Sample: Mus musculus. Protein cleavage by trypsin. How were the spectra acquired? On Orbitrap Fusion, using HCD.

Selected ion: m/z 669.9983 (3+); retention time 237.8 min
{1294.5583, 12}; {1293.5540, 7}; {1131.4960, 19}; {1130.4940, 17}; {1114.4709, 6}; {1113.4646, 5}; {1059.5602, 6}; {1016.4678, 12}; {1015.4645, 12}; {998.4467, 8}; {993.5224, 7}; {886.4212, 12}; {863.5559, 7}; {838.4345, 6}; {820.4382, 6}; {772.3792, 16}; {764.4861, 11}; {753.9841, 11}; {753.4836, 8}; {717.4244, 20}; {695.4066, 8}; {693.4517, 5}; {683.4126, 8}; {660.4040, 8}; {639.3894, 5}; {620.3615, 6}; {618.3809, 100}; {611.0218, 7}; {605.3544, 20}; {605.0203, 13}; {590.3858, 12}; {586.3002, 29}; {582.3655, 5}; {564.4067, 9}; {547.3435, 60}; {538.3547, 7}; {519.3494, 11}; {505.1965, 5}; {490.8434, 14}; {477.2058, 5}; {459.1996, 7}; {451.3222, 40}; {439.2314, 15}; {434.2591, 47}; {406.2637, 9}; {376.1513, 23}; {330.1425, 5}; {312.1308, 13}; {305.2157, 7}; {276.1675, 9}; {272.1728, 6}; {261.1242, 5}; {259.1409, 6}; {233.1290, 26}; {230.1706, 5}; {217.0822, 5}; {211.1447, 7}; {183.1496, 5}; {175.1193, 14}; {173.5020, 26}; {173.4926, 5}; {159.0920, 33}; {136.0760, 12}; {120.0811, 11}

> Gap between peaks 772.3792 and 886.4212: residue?
The gap equals 114.0420 and corresponds to asparagine (N), which has a residue mass of 114.0429.

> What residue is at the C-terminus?
It is arginine (R).

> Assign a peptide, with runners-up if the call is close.
[TMTpro]-ELAPYDENWFYTR
Match confidence: near certain
Next best: none found

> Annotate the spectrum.
* 175.1193 = y1 +R
* 276.1675 = y2 +T
* 439.2314 = y3 +Y
* 586.3002 = y4 +F
* 772.3792 = y5 +W
* 886.4212 = y6 +N
* 1015.4645 = y7 +E
* 1130.4940 = y8 +D
* 1293.5540 = y9 +Y
* 434.2591 = b1 +[TMTpro]-E
* 547.3435 = b2 +L
* 618.3809 = b3 +A
* 993.5224 = b6 +PYD
* 259.1409 = y2-NH3
* 998.4467 = y7-NH3
* 1113.4646 = y8-NH3
* 406.2637 = a1
* 519.3494 = a2
* 590.3858 = a3
* 233.1290 = internal-PY-CO
* 261.1242 = internal-PY
* 376.1513 = internal-PYD
* 505.1965 = internal-PYDE
* 120.0811 = F immonium
* 136.0760 = Y immonium
* 159.0920 = W immonium
* 305.2157 = tag ion
* 1016.4678 = y7 13C
* 1114.4709 = y8-NH3 13C
* 1131.4960 = y8 13C

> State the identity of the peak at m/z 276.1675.
At m/z 276.1675: y2, corresponding to the last 2 residues (TR), charge 1+.

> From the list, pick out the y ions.
y1, y2, y3, y4, y5, y6, y7, y8 and y9.